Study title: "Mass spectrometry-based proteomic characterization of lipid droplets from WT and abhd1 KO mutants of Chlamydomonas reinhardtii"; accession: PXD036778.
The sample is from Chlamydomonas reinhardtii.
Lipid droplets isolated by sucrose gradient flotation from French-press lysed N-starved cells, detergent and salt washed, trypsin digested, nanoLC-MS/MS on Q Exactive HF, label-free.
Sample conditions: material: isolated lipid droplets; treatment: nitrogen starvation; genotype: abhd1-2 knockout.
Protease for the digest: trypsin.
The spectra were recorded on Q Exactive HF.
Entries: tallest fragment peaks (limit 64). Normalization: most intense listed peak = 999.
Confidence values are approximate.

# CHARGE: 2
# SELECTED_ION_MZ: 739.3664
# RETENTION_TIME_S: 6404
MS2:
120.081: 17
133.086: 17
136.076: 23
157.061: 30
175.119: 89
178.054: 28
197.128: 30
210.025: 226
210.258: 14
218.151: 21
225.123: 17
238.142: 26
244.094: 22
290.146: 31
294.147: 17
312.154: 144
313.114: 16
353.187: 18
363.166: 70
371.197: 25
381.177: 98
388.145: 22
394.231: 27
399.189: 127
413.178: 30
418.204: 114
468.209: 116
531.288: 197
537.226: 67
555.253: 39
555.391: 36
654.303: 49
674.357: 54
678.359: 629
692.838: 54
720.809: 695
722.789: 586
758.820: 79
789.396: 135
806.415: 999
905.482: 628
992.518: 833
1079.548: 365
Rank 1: [Gln->pyro-Glu]-QISSSSVQFLQDR, probability 99%
Precursor error: -1.8 ppm | Intensity explained: 68% | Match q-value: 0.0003 | Protein: Flagellar associated protein (CHLRE_02g081050v5, A0A2K3E0J7) | Protein positions: 48-60 | Observed mass: 1476.718 Da | Order taken from the database: Q1-I2
Marked peaks:
y1: 175.119
y2: 290.146
y3: 418.204
y4: 531.288
y5: 678.359
y6: 806.415
y7: 905.482
y8: 992.518
y9: 1079.548
b2: 225.123
b3: 312.154
b4: 399.189
y6-NH3: 789.396
b3-H2O: 294.147
b4-H2O: 381.177
b5-H2O: 468.209
b7-H2O: 654.303
a2: 197.128
int(QD): 244.094
F immonium: 120.081